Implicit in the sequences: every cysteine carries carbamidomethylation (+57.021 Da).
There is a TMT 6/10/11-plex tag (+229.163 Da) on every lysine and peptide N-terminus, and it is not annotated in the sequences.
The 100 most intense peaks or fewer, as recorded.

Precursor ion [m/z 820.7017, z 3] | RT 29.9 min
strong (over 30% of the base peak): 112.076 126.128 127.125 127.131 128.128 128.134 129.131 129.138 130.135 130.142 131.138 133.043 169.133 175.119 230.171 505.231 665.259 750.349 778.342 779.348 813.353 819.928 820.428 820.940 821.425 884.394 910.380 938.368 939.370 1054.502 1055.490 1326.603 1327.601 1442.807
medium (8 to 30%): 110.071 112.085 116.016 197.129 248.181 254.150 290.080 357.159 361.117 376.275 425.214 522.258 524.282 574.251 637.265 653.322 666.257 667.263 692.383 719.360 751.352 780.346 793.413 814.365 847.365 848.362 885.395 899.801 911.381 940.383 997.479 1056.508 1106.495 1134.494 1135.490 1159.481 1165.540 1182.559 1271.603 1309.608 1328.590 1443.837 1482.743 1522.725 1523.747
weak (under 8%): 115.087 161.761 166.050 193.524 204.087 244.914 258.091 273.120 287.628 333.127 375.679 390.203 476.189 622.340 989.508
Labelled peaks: y1 175.119, y3 425.214, y4 524.282, y5 653.322, y6 813.353, y7 884.394, y8 997.479, y9 1054.502, y10 1182.559, y12 1326.603, y14 1522.725, b1 390.203, b2 505.231, b3 665.259, b4 778.342, b5 938.368, b7 1134.494, y10-NH3 1165.540, a3 637.265, a4 750.349, a5 910.380, a7 1106.495, internal PV-CO 169.133, internal PV 197.129, internal PVG 254.150, internal CP 258.091, internal GSQ 273.120, internal CE 290.080, internal CPV 357.159, internal ACE 361.117, C(cam) immonium 133.043, whole tag 230.171, tag reporter 126.128, tag reporter 127.125, tag reporter 127.131, tag reporter 128.128, tag reporter 128.134, tag reporter 129.131, tag reporter 129.138, tag reporter 130.135, tag reporter 130.142, tag reporter 131.138, b3 iso1 666.257, b3 iso2 667.263, a4 iso1 751.352, b4 iso1 779.348, b4 iso2 780.346, y7 iso1 885.395, a5 iso1 911.381, b5 iso1 939.370, b7 iso1 1135.490, y12 iso1 1327.601
Sequences that fit: {"CDCICPVGSQGLACEVSYR": 0.99}
Modified residues: only the fixed ones
Precursor error: -2.9 ppm
Explained intensity: 68%
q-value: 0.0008
Source protein: Complement component C8 beta chain (C8B, P07358)
Protein positions: 521-539
Species: Homo sapiens
Precursor neutral mass: 2459.083 Da
Order not shown by the fragments: P6-V7, G8-S9, S17-Y18

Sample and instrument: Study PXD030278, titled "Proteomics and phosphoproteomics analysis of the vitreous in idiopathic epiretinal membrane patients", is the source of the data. Species of origin: Homo sapiens. Vitreous lysed with protease and phosphatase inhibitors, acetone-precipitated, trypsin-digested, TMT-labelled, high-pH RP fractionated into 9 fractions, IMAC phosphopeptide enrichment; nanoLC-MS/MS on Orbitrap Exploris 480 with FAIMS, DDA HCD. Sample conditions: material: vitreous humor. Digestion: trypsin. Instrument: Orbitrap Exploris 480 (fragmentation by HCD).